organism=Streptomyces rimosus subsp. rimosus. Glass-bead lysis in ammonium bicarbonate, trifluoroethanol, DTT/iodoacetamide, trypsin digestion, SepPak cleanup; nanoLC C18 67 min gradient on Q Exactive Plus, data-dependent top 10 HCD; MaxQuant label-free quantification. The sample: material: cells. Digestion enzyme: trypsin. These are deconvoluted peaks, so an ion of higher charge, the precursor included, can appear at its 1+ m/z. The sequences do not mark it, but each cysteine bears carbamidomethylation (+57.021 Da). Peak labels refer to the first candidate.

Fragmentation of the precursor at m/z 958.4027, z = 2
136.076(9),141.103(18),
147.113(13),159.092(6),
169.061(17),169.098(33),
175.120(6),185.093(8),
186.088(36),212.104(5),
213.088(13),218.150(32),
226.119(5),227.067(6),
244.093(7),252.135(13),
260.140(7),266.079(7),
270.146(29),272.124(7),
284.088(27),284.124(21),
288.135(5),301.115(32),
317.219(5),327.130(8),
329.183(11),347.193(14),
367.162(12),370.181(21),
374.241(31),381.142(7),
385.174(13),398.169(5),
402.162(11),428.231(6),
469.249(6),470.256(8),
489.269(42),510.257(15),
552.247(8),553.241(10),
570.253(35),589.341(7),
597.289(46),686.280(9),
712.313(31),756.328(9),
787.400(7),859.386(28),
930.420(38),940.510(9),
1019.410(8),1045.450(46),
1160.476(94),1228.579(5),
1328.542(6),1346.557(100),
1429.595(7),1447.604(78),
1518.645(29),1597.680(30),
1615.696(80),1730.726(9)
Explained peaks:
- y1, 147.113
- y2, 218.150
- y3, 347.193
- y4, 510.257
- y5, 597.289
- y6, 712.313
- y7, 859.386
- y8, 930.420
- y9, 1045.450
- y10, 1160.476
- y11, 1346.557
- y12, 1447.604
- y13, 1518.645
- y14, 1615.696
- y15, 1730.726
- b2, 186.088
- b3, 301.115
- b4, 398.169
- b6, 570.253
- b7, 756.328
- y3-H2O, 329.183
- y11-H2O, 1328.542
- y12-H2O, 1429.595
- y14-H2O, 1597.680
- b2-NH3, 169.061
- b3-NH3, 284.088
- b4-NH3, 381.142
- b6-H2O, 552.247
- internal PA-CO, 141.103
- internal PA, 169.098
- internal DP-CO, 185.093
- internal DP, 213.088
- internal QD, 244.093
- internal PAT-H2O, 252.135
- internal TW-CO, 260.140
- internal PAT, 270.146
- internal DPA, 284.124
- internal TW, 288.135
- internal DPAT, 385.174
- internal PATWDD, 686.280
- imm(Y), 136.076
- imm(W), 159.092
Leading candidate: GQDPATWDDAFDSYEAK
Probability: 99%
PTMs: none; Elemental formula: C84H114N20O32; Theoretical neutral mass: 1914.7908 Da; Share of listed intensity explained: 82%; Bonds covered: 15 of 16; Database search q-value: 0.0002; Species: Streptomyces rimosus